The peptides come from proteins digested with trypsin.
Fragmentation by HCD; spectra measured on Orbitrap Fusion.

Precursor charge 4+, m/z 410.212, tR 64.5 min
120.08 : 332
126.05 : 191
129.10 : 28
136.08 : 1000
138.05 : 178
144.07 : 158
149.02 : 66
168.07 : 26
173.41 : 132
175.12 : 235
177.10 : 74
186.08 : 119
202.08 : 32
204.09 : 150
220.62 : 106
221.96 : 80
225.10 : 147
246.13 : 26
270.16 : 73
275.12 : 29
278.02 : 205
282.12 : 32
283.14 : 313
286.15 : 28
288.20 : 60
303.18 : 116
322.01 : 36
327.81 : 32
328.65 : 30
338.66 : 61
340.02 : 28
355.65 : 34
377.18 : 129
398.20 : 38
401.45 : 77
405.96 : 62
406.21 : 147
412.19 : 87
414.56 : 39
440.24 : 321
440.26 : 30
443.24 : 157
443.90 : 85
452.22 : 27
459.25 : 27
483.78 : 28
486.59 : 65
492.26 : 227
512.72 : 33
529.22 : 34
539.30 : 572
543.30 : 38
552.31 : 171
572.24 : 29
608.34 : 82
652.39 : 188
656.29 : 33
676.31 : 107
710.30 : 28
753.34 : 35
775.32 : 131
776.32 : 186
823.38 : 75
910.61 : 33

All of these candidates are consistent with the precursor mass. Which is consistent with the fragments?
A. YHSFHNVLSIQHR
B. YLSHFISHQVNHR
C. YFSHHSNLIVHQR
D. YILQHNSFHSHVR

YFSHHSNLIVHQR, option C. Matched b and y fragment ions: 6 for A, 2 for B, 12 for C and 2 for D.

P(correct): 99%
Ions assigned: immonium F = 120.08; immonium Y = 136.08; y1 = 175.12; SN internal = 202.08; y3++ = 220.62; SH internal = 225.10; y4++ = 270.16; HH internal = 275.12; a2 = 283.14; y2-NH3 = 286.15; y2 = 303.18; prec-NH3++++ = 405.96; y3 = 440.24; y7++ = 440.26; y11+++ = 443.24; HSNL internal = 452.22; y8++ = 483.78; y12+++ = 492.26; y4 = 539.30; y9-H2O++ = 543.30; y9++ = 552.31; y5 = 652.39